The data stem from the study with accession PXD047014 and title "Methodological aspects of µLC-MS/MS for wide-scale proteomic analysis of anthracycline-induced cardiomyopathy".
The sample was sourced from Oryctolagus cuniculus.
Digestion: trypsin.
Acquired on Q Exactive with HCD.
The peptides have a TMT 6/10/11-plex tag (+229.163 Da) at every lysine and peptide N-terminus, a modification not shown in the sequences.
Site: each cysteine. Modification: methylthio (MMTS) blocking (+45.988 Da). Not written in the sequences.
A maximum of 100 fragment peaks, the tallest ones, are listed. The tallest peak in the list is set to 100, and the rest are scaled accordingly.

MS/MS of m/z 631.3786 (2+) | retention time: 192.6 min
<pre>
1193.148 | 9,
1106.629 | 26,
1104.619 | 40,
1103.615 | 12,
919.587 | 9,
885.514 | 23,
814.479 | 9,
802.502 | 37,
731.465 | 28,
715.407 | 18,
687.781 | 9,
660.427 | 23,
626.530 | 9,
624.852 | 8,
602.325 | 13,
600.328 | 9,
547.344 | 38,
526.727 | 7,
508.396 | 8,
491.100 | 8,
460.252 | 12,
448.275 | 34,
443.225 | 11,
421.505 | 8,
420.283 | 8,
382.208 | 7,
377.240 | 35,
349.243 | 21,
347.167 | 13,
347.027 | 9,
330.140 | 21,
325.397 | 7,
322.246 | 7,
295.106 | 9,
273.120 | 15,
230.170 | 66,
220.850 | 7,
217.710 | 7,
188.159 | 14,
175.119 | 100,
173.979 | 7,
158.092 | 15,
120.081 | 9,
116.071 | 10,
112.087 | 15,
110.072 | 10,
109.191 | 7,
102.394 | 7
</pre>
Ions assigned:
| m/z | ion |
|---|---|
| 112.087 | imm(R-17) |
| 120.081 | imm(F) |
| 158.092 | y1-17 |
| 175.119 | y1 |
| 230.170 | cleaved tag |
| 273.120 | y2-17 |
| 330.140 | y3-17 |
| 347.167 | y3 |
| 349.243 | a1 |
| 377.240 | b1 |
| 420.283 | a2 |
| 443.225 | y4-17 |
| 448.275 | b2 |
| 460.252 | y4 |
| 547.344 | b3 |
| 602.325 | y6 |
| 660.427 | b4 |
| 715.407 | y7 |
| 731.465 | b5 |
| 802.502 | b6 |
| 814.479 | y8 |
| 885.514 | y9 |
Top candidate: FAVIAAIGDR
Chance of being right: 99%
Molecular formula: C55[13C]4H97N14[15N]O15; Mass error: +2.6 ppm; Intensity explained: 68%; Bond coverage: 8 of 9; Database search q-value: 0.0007; Source protein: Myosin-7 (MYH7, G1TW48); Residues: 195-204